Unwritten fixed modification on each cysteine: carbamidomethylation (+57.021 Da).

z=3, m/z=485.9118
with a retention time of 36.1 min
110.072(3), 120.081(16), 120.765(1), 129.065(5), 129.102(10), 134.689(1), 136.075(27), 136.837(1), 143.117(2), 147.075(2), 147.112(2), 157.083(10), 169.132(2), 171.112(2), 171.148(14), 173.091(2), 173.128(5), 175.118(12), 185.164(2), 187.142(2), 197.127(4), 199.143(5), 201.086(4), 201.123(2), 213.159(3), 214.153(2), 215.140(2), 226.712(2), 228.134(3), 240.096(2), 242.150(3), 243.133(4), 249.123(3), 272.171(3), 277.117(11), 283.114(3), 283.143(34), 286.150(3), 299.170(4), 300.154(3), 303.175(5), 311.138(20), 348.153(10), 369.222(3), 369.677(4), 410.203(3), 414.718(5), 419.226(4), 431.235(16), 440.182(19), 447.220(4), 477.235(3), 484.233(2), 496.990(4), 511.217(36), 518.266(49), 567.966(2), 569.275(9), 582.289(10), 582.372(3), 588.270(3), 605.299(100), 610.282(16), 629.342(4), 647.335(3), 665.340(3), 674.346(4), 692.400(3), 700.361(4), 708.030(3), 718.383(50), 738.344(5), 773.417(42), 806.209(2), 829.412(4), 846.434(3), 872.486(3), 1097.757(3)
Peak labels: 120.081 is imm(F) | 136.075 is imm(Y) | 143.117 is internal AV-CO | 171.112 is internal AV | 173.091 is internal EA-CO | 173.128 is internal LS-CO | 175.118 is y1 | 201.086 is internal EA | 201.123 is internal LS | 214.153 is internal QL-CO | 228.134 is internal VQ | 242.150 is internal QL | 249.123 is internal FE-CO | 277.117 is internal FE | 283.143 is a2 | 286.150 is y2-NH3 | 299.170 is internal AVQ | 300.154 is internal EAV | 303.175 is y2 | 311.138 is b2 | 348.153 is internal FEA | 414.718 is y7-H2O^2 | 431.235 is y3 | 440.182 is b3 | 447.220 is internal FEAV | 511.217 is b4 | 518.266 is y4 | 582.289 is a5 | 588.270 is y5-NH3 | 605.299 is y5 | 610.282 is b5 | 718.383 is y6 | 738.344 is b6 | 829.412 is y7-NH3 | 846.434 is y7
Candidate: YFEAVQLSSQQR
Assignment confidence: 0.99
Next best: -
Chemical formula: C64H98N18O21; Calculated mass: 1454.7154 Da; Cleavages seen: 10 of 11; Observed mass: 1454.714 Da; Residues whose order the peaks leave open: Y1-F2

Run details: The specimen is from Homo sapiens. Digestion protease: trypsin. Tandem mass spectra were obtained by HCD.